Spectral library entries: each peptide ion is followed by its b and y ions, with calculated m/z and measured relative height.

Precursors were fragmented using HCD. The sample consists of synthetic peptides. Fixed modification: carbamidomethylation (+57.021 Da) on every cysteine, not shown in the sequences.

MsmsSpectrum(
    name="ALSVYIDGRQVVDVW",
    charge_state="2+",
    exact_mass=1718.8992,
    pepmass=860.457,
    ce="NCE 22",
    x=np.array([185.1284,205.0972,272.1605,304.1656,371.2289,419.1925,518.2609,534.2922,552.2958,601.8300,617.3293,647.3763,651.3643,708.8777,724.8802,745.3879,758.4119,762.4033,958.5105,975.5258,1073.5375,1103.5844,1186.6215,1202.6528,1301.7212,1349.6848,1416.7482,1515.8165,1535.7853]),
    y=np.array([5,31,5,18,6,8,7,6,8,22,3,6,15,100,2,2,18,3,5,4,11,6,11,18,23,9,17,8,1]),
    annotation=["b2","y1","b3","y2","b4","y3","y4","b5","b10^2","b11^2","y5","b6","b12^2","b13^2","y12^2","y6","b14^2","b7","y8","b9","y9","b10","y10","b11","b12","y11","b13","b14","y13"]
)

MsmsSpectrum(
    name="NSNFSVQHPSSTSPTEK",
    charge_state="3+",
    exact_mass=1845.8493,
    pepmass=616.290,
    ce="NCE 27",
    x=np.array([147.1128,202.0822,276.1554,316.1252,463.1936,467.2298,474.2558,535.7593,561.2878,593.2678,599.7886,649.3228,662.3356,692.8388,749.3676,766.3730,823.3945,836.3996,866.9105,914.4115,933.4524,1070.5112,1198.5698,1297.6383]),
    y=np.array([3,39,2,10,8,16,7,14,2,2,15,35,2,100,3,82,81,4,20,1,41,9,2,1]),
    annotation=["y1","b2","y2","b3","b4","y9^2","y4","y10^2","y5","b11^2","y11^2","y12^2","y6","y13^2","y7","y14^2","y15^2","y8","y16^2","b8","y9","y10","y11","y12"]
)

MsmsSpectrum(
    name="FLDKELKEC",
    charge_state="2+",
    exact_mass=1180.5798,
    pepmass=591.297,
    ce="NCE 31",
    x=np.array([179.0485,261.1598,436.1860,461.2209,502.2766,517.7630,549.2701,633.3243,678.3127,746.4083,806.4077,921.4346,1003.5459]),
    y=np.array([100,33,34,39,35,37,36,29,40,35,28,90,32]),
    annotation=["y1","b2","y3","y7^2","b8^2","y8^2","y4","b5","y5","b6","y6","y7","b8"]
)

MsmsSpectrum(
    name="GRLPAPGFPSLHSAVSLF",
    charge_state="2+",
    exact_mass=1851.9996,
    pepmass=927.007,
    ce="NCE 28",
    x=np.array([214.1299,279.1703,327.2139,447.2532,495.3038,547.3113,615.8408,649.3780,659.3568,679.8588,694.8753,744.4095,760.3988,787.9255,796.4464,844.4676,893.4992,980.5312,1057.5676,1093.6152,1230.6742,1317.7062,1358.7103,1388.7433,1487.8118,1526.8002]),
    y=np.array([7,4,9,2,40,3,44,5,65,3,87,100,16,61,53,31,4,6,19,29,16,5,15,3,3,3]),
    annotation=["b2","y2","b3","b9^2","b5","b11^2","b12^2","b7","b13^2","y13^2","b14^2","b15^2","y7","b16^2","b8","b17^2","b9","b10","y10","b11","b12","b13","y13","b14","b15","y15"]
)

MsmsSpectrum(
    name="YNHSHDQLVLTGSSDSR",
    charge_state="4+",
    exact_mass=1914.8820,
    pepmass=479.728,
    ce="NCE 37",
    x=np.array([175.1190,232.6086,262.1510,276.1246,278.1135,304.6353,320.1353,355.1592,377.1779,377.6488,403.2000,415.1725,441.6781,464.2100,498.2201,502.2045,547.7543,551.2420,552.2534,581.2640,604.2964,608.2634,639.2634,709.3111,754.2903,822.3952,882.3489,995.4330,1094.5013]),
    y=np.array([12,2,100,1,5,1,2,1,21,9,1,4,94,28,69,2,14,17,4,2,1,32,3,10,10,1,16,11,4]),
    annotation=["y1","y4^2","y2","y5^2","b2","y6^2","b5^2","y7^2","y3","b6^2","b10^3","b3","b7^2","y4","b8^2","b4","b9^2","y5","b15^3","b16^3","b10^2","y6","b5","y7","b6","y8","b7","b8","b9"]
)

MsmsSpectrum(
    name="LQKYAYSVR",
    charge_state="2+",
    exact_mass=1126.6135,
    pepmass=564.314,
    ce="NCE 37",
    x=np.array([175.1190,242.1499,274.1874,361.2194,370.2449,384.2080,443.7427,524.2827,533.3082,595.3198,604.3453,758.3832,886.4781,1014.5367]),
    y=np.array([21,18,4,10,1,1,7,21,5,57,1,100,74,5]),
    annotation=["y1","b2","y2","y3","b3","b6^2","y7^2","y4","b4","y5","b5","y6","y7","y8"]
)

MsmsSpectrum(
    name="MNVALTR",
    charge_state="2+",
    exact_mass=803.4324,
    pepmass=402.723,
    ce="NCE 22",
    x=np.array([175.1190,230.6475,246.0907,276.1666,280.1818,337.2032,345.1591,389.2507,416.1962,460.2878,529.2803,559.3562,673.3992]),
    y=np.array([4,1,84,12,5,3,23,53,4,100,1,93,65]),
    annotation=["y1","y4^2","b2","y2","y5^2","y6^2","b3","y3","b4","y4","b5","y5","y6"]
)

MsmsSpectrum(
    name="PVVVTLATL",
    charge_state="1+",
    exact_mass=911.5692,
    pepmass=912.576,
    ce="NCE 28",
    x=np.array([197.1284,233.1496,296.1969,304.1867,395.2653,417.2708,496.3130,518.3184,609.3970,617.3868,680.4341,716.4553,781.4818]),
    y=np.array([28,3,100,3,75,1,67,6,52,7,60,2,22]),
    annotation=["b2","y2","b3","y3","b4","y4","b5","y5","b6","y6","b7","y7","b8"]
)